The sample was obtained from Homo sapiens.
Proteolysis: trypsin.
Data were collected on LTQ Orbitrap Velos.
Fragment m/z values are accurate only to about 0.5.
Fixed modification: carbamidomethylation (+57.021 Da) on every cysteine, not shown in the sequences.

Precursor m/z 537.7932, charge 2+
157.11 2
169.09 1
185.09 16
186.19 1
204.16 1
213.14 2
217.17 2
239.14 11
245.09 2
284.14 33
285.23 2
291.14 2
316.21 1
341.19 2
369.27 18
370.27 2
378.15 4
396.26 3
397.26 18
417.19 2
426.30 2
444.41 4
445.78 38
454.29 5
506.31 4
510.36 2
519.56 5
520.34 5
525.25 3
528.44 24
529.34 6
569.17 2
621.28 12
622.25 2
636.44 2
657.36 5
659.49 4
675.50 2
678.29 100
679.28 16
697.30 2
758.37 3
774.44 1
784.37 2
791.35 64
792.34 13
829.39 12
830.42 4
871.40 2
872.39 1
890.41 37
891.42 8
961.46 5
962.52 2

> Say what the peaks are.
204.16 y2 +GK | 291.14 y3 +S | 378.15 y4 +S | 506.31 y5 +Q | 621.28 y6 +D | 678.29 y7 +G | 791.35 y8 +I | 396.26 y8(2+) | 890.41 y9 +V | 445.78 y9(2+) | 961.46 y10 +A | 185.09 b2 +IA | 284.14 b3 +V | 397.26 b4 +I | 454.29 b5 +G | 569.17 b6 +D | 697.30 b7 +Q | 784.37 b8 +S | 871.40 b9 +S | 157.11 a2 | 369.27 a4 | 426.30 a5 | 622.25 y6 13C | 679.28 y7 13C | 792.34 y8 13C | 891.42 y9 13C | 962.52 y10 13C

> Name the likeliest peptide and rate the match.
- IAVIGDQSSGK (confident)